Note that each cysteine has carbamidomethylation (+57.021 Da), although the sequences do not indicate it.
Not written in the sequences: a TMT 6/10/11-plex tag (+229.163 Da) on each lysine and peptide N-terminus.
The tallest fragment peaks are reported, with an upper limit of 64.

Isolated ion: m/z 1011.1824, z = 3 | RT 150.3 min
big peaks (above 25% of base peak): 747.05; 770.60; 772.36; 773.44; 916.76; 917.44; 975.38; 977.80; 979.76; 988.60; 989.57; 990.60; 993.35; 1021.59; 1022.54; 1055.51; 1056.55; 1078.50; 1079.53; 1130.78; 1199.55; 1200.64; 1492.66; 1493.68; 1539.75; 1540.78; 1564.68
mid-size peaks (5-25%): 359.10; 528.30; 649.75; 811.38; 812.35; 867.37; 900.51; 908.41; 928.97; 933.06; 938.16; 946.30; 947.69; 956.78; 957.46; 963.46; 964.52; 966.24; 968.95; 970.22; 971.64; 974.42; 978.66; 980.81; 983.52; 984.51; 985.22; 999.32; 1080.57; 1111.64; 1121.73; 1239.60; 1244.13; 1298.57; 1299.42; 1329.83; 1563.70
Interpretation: GSP[+15.9949]GPP[+15.9949]GPIGPP[+15.9949]GFP[+15.9949]GAVGSP[+15.9949]GLP[+15.9949]GLQGER
P(correct): 35%
Observed mass: 3030.525 Da
Marked peaks:
  528.30 y10(2+)
  649.75 y13(2+)
  747.05 b14(2+)
  770.60 y16(2+)
  772.36 y7
  773.44 y7 isotope
  811.38 b7
  867.37 b17(2+) or y8-H2O
  908.41 b8
  917.44 b18(2+)
  928.97 y19(2+)
  977.80 y20(2+)
  1021.59 b9
  1022.54 b9 isotope
  1055.51 y10
  1056.55 y10 isotope
  1078.50 b10
  1079.53 b10 isotope
  1121.73 b23-H2O(2+)
  1130.78 b23(2+)
  1199.55 y12
  1200.64 y12 isotope
  1298.57 y13
  1299.42 y13 isotope
  1329.83 y28(2+)
  1492.66 b14
  1493.68 b14 isotope
  1539.75 y16
  1540.78 y16 isotope

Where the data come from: The biological material was derived from Mus musculus. Proteolysis was carried out with trypsin. Peptides were fragmented with CID and the spectra were recorded on Orbitrap Fusion Lumos. Fragment m/z values are accurate only to about 0.5.